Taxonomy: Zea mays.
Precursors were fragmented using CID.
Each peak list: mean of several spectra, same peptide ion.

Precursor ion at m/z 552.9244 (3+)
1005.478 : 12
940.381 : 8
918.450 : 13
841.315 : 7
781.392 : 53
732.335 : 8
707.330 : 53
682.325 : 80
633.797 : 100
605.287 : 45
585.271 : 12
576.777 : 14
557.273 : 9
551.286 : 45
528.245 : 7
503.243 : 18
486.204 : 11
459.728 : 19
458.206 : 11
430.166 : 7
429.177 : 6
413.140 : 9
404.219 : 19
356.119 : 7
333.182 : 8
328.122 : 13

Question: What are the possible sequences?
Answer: ENFGGFSHVMFATGR
Estimated probability: 99%

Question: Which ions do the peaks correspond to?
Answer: 333.182 = y3; 404.219 = y4; 429.177 = internal GFSH; 430.166 = b4-H2O; 459.728 = y8^2; 503.243 = y9^2; 551.286 = y5; 576.777 = y10^2; 605.287 = y11^2; 633.797 = y12^2; 682.325 = y6; 707.330 = y13^2; 781.392 = y7; 918.450 = y8; 1005.478 = y9

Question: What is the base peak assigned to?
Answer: That peak, m/z 633.797, is y12^2: the last 12 residues (GGFSHVMFATGR), charge 2+.